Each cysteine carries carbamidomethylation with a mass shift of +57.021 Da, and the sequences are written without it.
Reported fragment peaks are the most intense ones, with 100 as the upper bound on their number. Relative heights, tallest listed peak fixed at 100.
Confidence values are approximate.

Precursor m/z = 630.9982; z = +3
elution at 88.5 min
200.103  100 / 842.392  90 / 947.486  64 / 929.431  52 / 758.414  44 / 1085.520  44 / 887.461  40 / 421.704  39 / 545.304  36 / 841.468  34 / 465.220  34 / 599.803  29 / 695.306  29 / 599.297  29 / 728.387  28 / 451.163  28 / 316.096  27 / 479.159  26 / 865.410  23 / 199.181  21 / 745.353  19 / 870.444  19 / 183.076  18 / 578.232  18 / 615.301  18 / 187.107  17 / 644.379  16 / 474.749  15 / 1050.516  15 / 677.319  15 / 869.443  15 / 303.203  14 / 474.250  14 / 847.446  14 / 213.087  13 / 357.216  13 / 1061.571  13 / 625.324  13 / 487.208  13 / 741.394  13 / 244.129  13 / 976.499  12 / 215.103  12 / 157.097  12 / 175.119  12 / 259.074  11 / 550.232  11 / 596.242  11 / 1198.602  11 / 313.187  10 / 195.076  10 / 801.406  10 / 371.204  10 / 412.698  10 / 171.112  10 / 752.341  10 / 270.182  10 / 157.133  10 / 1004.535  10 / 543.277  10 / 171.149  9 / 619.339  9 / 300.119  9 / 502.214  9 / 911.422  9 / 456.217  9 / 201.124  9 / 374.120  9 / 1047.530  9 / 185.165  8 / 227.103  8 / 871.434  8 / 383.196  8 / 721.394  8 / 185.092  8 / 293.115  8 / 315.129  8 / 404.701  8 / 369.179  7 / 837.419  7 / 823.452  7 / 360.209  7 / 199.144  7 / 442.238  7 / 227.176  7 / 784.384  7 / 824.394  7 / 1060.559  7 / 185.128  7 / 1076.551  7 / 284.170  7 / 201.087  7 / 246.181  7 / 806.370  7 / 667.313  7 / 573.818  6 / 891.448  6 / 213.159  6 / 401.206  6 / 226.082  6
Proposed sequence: LLKDEELYENVNQGVK
How sure: near certain, 99%
Formula: C83H135N21O29
Error: -0.4 ppm
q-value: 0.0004
Order taken from the database: K3-E6, N12-Q13, V15-K16
Fragment annotation:
- 246.181: y2
- 303.203: y3
- 545.304: y5
- 644.379: y6
- 758.414: y7
- 887.461: y8
- 1050.516: y9
- 227.176: b2
- 728.387: b6
- 841.468: b7
- 1004.535: b8
- 741.394: y7-NH3
- 371.204: y7-NH3++
- 869.443: y8-H2O
- 870.444: y8-NH3
- 824.394: y14-NH3++
- 823.452: b7-H2O
- 615.301: b10-H2O++
- 199.181: a2
- 625.324: precursor-NH3+++
- 357.216: int. LKD
- 374.120: int. DEE
- 456.217: int. NVNQ
- 502.214: int. KDEE
Another precursor seems to contribute: EM[+15.9949]GYVVIGVSPDSTASHK [z=3] - y2 284.170, y4 442.238, b5 596.242, b6 695.306, y7 745.353, b8 865.410, y9 929.431, y11 1085.520, y12 1198.602

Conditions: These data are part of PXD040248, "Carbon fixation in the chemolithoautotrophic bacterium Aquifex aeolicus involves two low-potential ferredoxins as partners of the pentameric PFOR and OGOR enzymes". Derived from Aquifex aeolicus. Shotgun proteomic profiling of the chemolithoautotrophic hyperthermophile Aquifex aeolicus grown on hydrogen, thiosulfate and CO2, to check which carbon fixation enzymes (reverse TCA cycle, putative Wood-Ljungdahl-like pathway) are produced. These two runs are duplicate total-protein extracts prepared with the S-Trap method; there is no experimental contrast. Digestion of the proteins employed trypsin. Fragmentation was carried out by HCD, with Q Exactive as the instrument.